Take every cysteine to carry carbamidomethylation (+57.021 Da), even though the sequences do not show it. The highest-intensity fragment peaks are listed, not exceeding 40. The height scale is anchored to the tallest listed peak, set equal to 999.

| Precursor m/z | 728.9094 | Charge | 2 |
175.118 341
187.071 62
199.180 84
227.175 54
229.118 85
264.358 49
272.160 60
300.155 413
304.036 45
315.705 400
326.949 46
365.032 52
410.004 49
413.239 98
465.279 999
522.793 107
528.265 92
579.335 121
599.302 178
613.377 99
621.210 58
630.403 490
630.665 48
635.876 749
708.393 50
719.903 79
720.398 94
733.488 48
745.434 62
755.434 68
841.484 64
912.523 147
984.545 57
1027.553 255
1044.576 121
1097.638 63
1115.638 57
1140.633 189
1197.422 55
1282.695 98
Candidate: ADILDAIDSVLRR - almost certain
Mods: none | Molecular formula: C62H109N19O21 | Calculated monoisotopic mass: 1455.8045 Da | Precursor mass error: -0.2 ppm | Backbone bonds with an ion: 8 of 12 | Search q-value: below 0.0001
Marked peaks: y8++ 465.279, y11++ 635.876, y5 630.403, b3 300.155, y1 175.118, y9-NH3 1027.553, y10-NH3 1140.633, b6 599.302, y8-NH3 912.523, y9 1044.576, y10++ 579.335, y9++ 522.793, y5-NH3 613.377, b4 413.239, b12 1282.695, parent-NH3++ 720.398, b5 528.265, int. DI 229.118, int. IL-CO 199.180, parent-H2O++ 719.903, y7-NH3 841.484, y6 745.434, b2 187.071, a3 272.160, int. IL 227.175

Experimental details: The sample is from Prevotella intermedia ATCC 25611 = DSM 20706. Conditions of this sample: strain: ATCC 25611; medium: brain-heart infusion and tryptic soy broth with hemin, vitamin K and cysteine; time: 24 h growth. For digestion, trypsin was used. Measured on Orbitrap Fusion Lumos.